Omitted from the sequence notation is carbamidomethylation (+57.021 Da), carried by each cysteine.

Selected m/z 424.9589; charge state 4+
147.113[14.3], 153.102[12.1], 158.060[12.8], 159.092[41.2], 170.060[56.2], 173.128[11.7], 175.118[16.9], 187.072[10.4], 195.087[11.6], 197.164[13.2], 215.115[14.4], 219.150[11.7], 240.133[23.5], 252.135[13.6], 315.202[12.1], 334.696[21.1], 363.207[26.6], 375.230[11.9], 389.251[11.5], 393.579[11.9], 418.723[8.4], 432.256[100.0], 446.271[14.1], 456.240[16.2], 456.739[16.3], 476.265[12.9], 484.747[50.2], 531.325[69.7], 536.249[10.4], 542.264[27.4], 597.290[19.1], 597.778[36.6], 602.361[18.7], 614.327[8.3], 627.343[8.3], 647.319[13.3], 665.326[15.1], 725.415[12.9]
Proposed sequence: WGK(gg)QDGGEGHVGTVR
ID confidence: high, 99%
PTMs: a diglycine remnant of ubiquitin on K3
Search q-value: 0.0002
Organism: Mus musculus
Precursor neutral mass: 1695.806 Da
Order taken from the database: W1-Q4, G7-E8, T13-V14
Marked peaks: 432.26 -> y4; 531.33 -> y5; 484.75 -> y10++; 159.09 -> imm. W; 597.78 -> y12-NH3++; 542.26 -> y11++; 363.21 -> y7++; 334.70 -> y6++; 175.12 -> y1; 456.74 -> y9++ isotope; 456.24 -> y9++; 725.42 -> y7; 375.23 -> y3; 195.09 -> internal GH; 187.07 -> internal GE; 418.72 -> y8-H2O++

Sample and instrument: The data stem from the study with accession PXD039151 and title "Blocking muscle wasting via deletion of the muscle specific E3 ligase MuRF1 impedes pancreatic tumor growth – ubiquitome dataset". Sample: Mus musculus. Experimental condition: material: tibialis anterior muscle (pooled); extract: diGly (K-ε-GG) ubiquitin remnant peptide enrichment. The digesting enzyme was trypsin. Fragmentation by HCD; spectra measured on Orbitrap Fusion Lumos.